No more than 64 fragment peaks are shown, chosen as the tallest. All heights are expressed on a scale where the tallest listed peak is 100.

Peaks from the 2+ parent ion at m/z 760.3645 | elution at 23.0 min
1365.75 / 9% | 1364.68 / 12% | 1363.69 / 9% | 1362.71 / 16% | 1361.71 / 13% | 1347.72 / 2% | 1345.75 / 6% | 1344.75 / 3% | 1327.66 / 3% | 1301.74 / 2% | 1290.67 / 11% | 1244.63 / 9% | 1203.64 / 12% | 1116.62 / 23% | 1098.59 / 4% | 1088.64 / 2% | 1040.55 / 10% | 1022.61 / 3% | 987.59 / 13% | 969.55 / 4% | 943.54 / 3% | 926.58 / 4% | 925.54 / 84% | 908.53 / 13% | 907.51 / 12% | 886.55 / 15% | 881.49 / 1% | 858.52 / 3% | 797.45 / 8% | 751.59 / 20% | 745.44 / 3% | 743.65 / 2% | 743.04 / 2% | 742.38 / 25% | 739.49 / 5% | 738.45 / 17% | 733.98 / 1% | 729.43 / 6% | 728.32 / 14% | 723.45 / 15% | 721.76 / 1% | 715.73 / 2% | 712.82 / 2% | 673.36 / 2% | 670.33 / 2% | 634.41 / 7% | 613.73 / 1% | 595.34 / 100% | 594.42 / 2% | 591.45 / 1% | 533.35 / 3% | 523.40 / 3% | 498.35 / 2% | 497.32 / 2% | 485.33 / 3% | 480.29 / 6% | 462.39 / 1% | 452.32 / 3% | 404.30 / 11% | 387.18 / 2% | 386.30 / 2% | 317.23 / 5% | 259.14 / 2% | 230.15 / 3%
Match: (tmt)-SYDQYTEQTR
Chance of being right: 99%
Precursor error: -0.6 ppm
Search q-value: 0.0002
Precursor neutral mass: 1518.714 Da
Order taken from the database: none
Fragment matches: 404.30 = y(3); 533.35 = y(4); 634.41 = y(5); 797.45 = y(6); 925.54 = y(7); 1040.55 = y(8); 1203.64 = y(9); 317.23 = b(1); 480.29 = b(2); 595.34 = b(3); 723.45 = b(4); 886.55 = b(5); 987.59 = b(6); 1116.62 = b(7); 1244.63 = b(8); 1345.75 = b(9); 907.51 = y(7)-H2O; 908.53 = y(7)-NH3; 1022.61 = y(8)-H2O; 462.39 = b(2)-H2O; 969.55 = b(6)-H2O; 1098.59 = b(7)-H2O; 1327.66 = b(9)-H2O; 452.32 = a(2); 858.52 = a(5); 751.59 = precursor-H2O^2; 926.58 = y(7) isotope

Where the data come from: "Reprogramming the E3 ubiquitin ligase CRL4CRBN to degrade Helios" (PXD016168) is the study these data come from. The origin of the sample is Homo sapiens. Protein cleavage by trypsin. The instrument in this experiment was Orbitrap Fusion Lumos; ions were fragmented by CID. Expect fragment mass errors of up to 0.5 m/z.